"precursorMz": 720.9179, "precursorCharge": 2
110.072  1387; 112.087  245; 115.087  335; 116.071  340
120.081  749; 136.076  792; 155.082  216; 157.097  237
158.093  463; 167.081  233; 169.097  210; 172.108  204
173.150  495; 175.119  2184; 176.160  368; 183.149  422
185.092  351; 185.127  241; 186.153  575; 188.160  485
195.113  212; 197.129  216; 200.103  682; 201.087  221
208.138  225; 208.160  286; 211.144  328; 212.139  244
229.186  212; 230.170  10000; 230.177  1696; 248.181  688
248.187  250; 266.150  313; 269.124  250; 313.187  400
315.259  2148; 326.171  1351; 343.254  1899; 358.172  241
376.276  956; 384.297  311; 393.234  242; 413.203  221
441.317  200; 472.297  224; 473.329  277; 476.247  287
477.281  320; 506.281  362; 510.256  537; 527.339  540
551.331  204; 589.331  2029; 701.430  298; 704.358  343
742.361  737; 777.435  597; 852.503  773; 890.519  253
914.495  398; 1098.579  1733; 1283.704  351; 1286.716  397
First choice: [TMT6plex]-LPSPLDITAER
ID confidence: 0.99
Modified residues: a TMT 6/10/11-plex tag on the N-terminus | Chemical formula: C61[13C]4H110N15[15N]O20 | Monoisotopic mass: 1439.8187 Da | Precursor mass error: +1.8 ppm | Backbone bonds with an ion: 6 of 10 | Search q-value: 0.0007 | Protein match: Elongation factor-like GTPase 1 (EFL1, Q7Z2Z2) | Position in protein: 363-373
Peak labels: [(112.09, "imm(R-NH3)"), (158.09, "y1-NH3"), (175.12, "y1"), (230.17, "intact tag"), (315.26, "a1"), (326.17, "internal PLD"), (343.25, "b1"), (358.17, "y3-NH3"), (413.20, "internal SPLD"), (476.25, "y4"), (510.26, "internal PSPLD"), (527.34, "b3"), (589.33, "y5"), (704.36, "y6"), (852.50, "b6"), (914.50, "y8"), (1098.58, "y10")]

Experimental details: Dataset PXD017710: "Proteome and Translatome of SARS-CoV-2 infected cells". The sample was sourced from Homo sapiens. The sample: run type: fraction series; material: cells; fraction: 5. The protease used was trypsin. Acquisition: HCD on Q Exactive HF.